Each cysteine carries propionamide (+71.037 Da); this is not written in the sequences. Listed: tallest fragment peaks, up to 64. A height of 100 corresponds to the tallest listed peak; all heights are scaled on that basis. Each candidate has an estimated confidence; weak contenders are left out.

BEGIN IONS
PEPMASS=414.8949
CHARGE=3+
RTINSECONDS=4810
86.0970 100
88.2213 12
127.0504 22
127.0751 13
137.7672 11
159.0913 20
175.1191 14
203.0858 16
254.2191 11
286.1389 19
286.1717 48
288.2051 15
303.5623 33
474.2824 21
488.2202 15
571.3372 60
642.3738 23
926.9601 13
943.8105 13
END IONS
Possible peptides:
- GDIMAIAPWIR [0.99]
Intensity explained: 73% | Precursor neutral mass: 1241.663 Da | Stretches of unproven order: G1-I3, M4-A5
Annotation: immonium L/I at 86.0970 | immonium W at 159.0913 | y1 at 175.1191 | int(MA) at 203.0858 | b3 at 286.1389 | y4^2 at 286.1717 | y2 at 288.2051 | y3 at 474.2824 | b5 at 488.2202 | y4 at 571.3372 | y5 at 642.3738

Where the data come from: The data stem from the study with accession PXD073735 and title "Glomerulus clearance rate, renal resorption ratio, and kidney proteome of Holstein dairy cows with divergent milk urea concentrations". Species sampled: Bos taurus. Experimental condition: strain: German Holstein; material: kidney cortex and medulla; medium: total mixed ration, 15% crude protein. Proteolytic enzyme: trypsin. Data were collected on Q Exactive HF.